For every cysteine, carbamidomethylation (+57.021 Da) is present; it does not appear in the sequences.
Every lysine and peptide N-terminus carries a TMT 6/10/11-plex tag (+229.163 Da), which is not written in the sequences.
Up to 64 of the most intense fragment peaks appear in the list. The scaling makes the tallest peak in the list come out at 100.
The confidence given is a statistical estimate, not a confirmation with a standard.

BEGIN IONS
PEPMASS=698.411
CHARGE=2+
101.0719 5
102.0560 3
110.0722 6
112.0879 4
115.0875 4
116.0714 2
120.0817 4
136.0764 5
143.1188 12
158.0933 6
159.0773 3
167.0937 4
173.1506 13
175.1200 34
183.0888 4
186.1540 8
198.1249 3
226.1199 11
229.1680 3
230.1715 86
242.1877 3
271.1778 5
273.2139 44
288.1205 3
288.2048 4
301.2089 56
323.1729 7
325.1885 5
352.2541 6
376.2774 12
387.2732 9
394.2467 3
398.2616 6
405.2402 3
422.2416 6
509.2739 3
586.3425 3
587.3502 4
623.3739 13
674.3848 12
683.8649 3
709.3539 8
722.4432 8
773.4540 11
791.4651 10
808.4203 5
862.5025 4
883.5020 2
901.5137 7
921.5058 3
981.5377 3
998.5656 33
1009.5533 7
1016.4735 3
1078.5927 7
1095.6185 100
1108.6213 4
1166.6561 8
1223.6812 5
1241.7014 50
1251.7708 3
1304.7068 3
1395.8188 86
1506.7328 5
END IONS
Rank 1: APPQVSAEVLR
Posterior probability: 99%
Alternative assignments: none close
Modifications: only the fixed ones; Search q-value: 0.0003; Protein's organism: Cupriavidus necator; Cleavage: one end was not made by the enzyme; Residues whose order the peaks leave open: A7-E8
Assignments: 175.1200: y1; 288.2048: y2; 387.2732: y3; 587.3502: y5; 674.3848: y6; 773.4540: y7; 901.5137: y8; 998.5656: y9; 1095.6185: y10; 301.2089: b1; 398.2616: b2; 623.3739: b4; 722.4432: b5; 1009.5533: b8; 1108.6213: b9; 158.0933: y1-NH3; 271.1778: y2-NH3; 883.5020: y8-H2O; 981.5377: y9-NH3; 1078.5927: y10-NH3; 791.4651: b6-H2O; 862.5025: b7-H2O; 273.2139: a1; 1395.8188: prec; 159.0773: int SA; 198.1249: int PQ-CO; 226.1199: int PQ; 288.1205: int SAE; 323.1729: int PPQ; 325.1885: int PQV; 422.2416: int PPQV; 509.2739: int PPQVS; 101.0719: Q immonium; 102.0560: E immonium; 112.0879: R-NH3 immonium; 230.1715: cleaved tag

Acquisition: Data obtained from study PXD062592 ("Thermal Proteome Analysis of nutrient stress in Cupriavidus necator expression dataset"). The sample was obtained from Cupriavidus necator H16. The sample: strain: H16; material: cells. Peptides were produced with trypsin as the protease. Note that the instrument was Q Exactive. Multiply charged fragments may be listed at their singly charged m/z, since the data were charge-deconvoluted.